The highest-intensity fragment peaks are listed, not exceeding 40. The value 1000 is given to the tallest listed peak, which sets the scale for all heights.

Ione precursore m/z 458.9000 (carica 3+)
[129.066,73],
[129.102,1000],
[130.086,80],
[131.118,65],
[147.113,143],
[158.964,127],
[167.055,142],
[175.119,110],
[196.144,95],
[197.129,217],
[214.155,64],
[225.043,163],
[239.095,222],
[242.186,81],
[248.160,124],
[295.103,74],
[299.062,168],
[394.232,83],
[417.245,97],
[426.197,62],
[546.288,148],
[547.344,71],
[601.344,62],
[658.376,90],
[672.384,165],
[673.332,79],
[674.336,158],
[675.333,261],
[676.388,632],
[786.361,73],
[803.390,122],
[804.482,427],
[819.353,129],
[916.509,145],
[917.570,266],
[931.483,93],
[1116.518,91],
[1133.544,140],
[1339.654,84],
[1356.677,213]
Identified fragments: y1 at 175.119 | a2 at 214.155 | y3 at 417.245 | b4-H2O at 426.197 | y4 at 546.288 | y5 at 675.333 | y6-NH3 at 786.361 | y6 at 803.390 | y7 at 931.483 | y9-NH3 at 1116.518 | y9 at 1133.544
Possible identities: {"QISDKQEELER": 0.99}
PTMs: none | Calculated mass: 1373.6787 Da | From protein: Uncharacterized protein (NVIE_023310, A0A060HJ35) | Measured neutral mass: 1373.678 Da | Order not fixed by the main ion series: Q1-I2, S3-D4, L9-E10

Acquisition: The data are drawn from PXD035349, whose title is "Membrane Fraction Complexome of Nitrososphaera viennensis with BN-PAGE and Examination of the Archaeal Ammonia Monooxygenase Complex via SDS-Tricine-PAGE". Organism: Nitrososphaera viennensis EN76. Sample conditions: strain: EN76; material: membrane fraction; medium: freshwater medium with ammonium chloride and pyruvate; setting: continuous bioreactor culture; extract: n-dodecyl-beta-D-maltoside solubilised membrane proteins, gel bands. Cleaved with trypsin. Measured on Q Exactive HF. Note that fragments of known charge are reported as if singly charged.